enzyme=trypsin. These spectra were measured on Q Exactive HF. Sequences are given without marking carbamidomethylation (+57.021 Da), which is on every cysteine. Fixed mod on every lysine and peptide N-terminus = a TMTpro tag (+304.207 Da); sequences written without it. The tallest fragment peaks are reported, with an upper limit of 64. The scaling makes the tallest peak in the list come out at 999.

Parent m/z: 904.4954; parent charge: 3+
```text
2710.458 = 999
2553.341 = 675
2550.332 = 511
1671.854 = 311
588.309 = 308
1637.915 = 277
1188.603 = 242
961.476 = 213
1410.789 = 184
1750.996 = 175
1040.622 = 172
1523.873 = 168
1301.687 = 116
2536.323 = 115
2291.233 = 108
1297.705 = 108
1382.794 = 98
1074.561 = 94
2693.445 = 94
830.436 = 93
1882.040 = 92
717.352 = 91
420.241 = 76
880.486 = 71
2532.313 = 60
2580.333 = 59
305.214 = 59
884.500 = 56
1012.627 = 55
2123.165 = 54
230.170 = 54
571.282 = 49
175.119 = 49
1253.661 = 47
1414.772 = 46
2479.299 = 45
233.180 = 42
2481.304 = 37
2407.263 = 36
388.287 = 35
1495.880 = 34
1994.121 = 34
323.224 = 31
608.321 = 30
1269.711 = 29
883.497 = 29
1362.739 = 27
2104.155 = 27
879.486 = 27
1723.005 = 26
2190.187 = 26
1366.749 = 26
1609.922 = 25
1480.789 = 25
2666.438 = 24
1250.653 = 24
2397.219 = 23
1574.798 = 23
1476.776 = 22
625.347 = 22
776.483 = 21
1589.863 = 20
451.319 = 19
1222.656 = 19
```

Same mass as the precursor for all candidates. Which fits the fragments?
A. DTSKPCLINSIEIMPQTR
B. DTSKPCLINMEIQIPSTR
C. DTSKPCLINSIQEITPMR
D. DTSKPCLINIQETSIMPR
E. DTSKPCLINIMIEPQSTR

Candidate E, DTSKPCLINIMIEPQSTR.

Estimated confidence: 0.99
Labelled peaks: 175.119 is y1 | 305.214 is cleaved tag | 420.241 is b1 | 571.282 is y5-NH3 | 588.309 is y5 | 608.321 is b3 | 717.352 is y6 | 830.436 is y7 | 961.476 is y8 | 1012.627 is a4 | 1040.622 is b4 | 1074.561 is y9 | 1188.603 is y10 | 1269.711 is a6 | 1297.705 is b6 | 1301.687 is y11 | 1382.794 is a7 | 1410.789 is b7 | 1414.772 is y12 | 1495.880 is a8 | 1523.873 is b8 | 1574.798 is y13 | 1609.922 is a9 | 1637.915 is b9 | 1671.854 is y14 | 1723.005 is a10 | 1750.996 is b10 | 1882.040 is b11 | 2104.155 is y15